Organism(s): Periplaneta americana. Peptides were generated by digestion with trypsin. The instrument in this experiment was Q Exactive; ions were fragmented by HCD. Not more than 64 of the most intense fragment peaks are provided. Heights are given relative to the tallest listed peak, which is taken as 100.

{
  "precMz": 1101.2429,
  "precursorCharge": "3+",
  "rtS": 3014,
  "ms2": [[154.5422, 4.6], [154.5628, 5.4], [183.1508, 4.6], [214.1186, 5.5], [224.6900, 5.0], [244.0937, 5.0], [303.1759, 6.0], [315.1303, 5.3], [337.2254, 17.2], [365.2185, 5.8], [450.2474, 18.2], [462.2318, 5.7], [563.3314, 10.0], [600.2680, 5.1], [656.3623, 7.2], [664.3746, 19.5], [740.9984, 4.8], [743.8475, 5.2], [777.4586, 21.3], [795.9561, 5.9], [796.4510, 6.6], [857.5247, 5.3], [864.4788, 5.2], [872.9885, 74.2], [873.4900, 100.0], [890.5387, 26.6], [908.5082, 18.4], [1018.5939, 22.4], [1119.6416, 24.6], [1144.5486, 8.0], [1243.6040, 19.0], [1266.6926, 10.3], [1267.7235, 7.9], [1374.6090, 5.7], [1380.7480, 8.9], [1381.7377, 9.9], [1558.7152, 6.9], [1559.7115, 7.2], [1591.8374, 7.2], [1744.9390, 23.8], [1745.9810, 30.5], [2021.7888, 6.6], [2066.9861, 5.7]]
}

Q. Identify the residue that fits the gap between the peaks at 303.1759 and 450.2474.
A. Observed 147.0715, residue mass 147.0684, matched to phenylalanine (F).

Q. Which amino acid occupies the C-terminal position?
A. Arginine (R)

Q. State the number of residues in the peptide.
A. 30 residues.

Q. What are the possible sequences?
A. LAVDKELDEMVNEAPGPINFTQLLTLFAGR 99%

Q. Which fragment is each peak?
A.
- y16 2+ isotope, 873.4900
- y16 2+, 872.9885
- y8, 890.5387
- y10, 1119.6416
- y9, 1018.5939
- y7, 777.4586
- y6, 664.3746
- b11, 1243.6040
- y17 2+, 908.5082
- y4, 450.2474
- y5, 563.3314
- y12, 1380.7480
- b10, 1144.5486
- b6, 656.3623
- y14 2+ isotope, 796.4510
- y3, 303.1759
- y14 2+, 795.9561
- int. PGPI, 365.2185
- int. VN, 214.1186
- int. NEA, 315.1303
- b13 2+, 743.8475
- y16-NH3 2+, 864.4788
- int. NE, 244.0937

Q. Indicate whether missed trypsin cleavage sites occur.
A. 1 missed, following K5.